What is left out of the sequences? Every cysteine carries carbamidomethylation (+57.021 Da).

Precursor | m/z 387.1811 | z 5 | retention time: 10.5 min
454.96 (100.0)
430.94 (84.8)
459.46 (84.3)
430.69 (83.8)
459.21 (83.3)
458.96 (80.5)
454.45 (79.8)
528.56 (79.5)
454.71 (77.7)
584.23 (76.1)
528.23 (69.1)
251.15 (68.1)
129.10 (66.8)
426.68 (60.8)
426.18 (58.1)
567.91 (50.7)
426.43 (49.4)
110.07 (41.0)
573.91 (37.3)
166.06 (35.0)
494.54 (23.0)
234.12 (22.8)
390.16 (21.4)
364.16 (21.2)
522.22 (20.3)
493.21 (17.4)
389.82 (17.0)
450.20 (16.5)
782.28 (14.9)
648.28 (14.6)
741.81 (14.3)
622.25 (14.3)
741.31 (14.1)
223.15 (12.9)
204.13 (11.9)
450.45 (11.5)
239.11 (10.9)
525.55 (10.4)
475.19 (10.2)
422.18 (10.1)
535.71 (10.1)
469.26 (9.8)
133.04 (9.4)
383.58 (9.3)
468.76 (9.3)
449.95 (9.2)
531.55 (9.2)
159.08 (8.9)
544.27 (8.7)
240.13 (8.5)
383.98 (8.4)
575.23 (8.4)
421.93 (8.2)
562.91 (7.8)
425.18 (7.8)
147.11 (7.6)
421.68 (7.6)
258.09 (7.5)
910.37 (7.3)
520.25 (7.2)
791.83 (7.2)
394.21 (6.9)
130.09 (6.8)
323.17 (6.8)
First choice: VIHTGEKPCKCEECGK
Probability: 99%
Other candidates: none in contention
Modifications: only the fixed ones
Matched intensity: 34%
Fragment annotation:
* 110.07 = imm H
* 129.10 = y1-H2O
* 130.09 = y1-NH3
* 133.04 = imm C(cam)
* 147.11 = y1
* 204.13 = y2
* 364.16 = y3
* 383.58 = parent-H2O 5+
* 389.82 = y9 3+
* 390.16 = y9 3+ 13C
* 425.18 = int(HTGE)
* 475.19 = y4-H2O
* 493.21 = y4
* 494.54 = y12 3+
* 528.23 = y13 3+
* 528.56 = y13 3+ 13C
* 535.71 = y8 2+
* 573.91 = y14 3+
* 575.23 = y9-H2O 2+
* 584.23 = y9 2+
* 622.25 = y5
* 648.28 = y10 2+
* 741.31 = y12 2+
* 741.81 = y12 2+ 13C
* 782.28 = y6
* 791.83 = y13 2+
* 910.37 = y7

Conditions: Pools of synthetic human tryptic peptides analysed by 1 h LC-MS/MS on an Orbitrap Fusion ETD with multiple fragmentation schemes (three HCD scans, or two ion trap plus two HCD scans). The sample: run type: standard. Fragmentation: HCD. Source: synthetic peptides.